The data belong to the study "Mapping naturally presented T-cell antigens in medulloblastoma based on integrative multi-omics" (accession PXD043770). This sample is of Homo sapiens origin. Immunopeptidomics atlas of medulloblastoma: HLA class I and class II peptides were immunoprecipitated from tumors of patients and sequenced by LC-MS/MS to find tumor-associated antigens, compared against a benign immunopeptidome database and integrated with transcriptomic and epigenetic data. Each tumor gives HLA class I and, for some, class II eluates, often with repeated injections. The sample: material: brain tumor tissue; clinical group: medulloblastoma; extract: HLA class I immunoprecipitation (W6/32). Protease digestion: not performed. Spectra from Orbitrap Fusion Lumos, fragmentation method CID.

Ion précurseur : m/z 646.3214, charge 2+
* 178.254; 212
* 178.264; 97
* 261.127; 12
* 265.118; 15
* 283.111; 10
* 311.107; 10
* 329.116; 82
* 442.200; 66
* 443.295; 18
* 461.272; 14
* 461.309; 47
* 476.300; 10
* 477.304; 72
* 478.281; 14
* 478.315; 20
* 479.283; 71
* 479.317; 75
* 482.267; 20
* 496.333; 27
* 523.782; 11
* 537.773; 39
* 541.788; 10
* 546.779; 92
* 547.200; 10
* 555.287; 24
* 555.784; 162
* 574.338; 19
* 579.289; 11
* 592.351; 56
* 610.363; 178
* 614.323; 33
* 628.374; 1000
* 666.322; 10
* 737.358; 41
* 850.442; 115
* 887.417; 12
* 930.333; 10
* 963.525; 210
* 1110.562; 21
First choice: RTFSSSALLM[Oxidation]Y [99%]
Modified residues: oxidation on M10; Molecular formula: C57H90N14O18S; Calculated mass: 1290.6278 Da; Bonds covered: 7 of 10; Observed mass: 1290.628 Da; Order taken from the database: R1-F3
Annotation:
ion	m/z
y(2)-CH4SO	265.12
y(2)-H2O	311.11
y(2)	329.12
y(3)	442.20
b(9)++	482.27
b(10)-H2O++	546.78
y(4)	555.29
b(10)++	555.78
b(5)	579.29
parent-CH4SO++	614.32
b(6)	666.32
b(7)	737.36
b(8)	850.44
y(8)	887.42
b(9)	963.53
b(10)	1110.56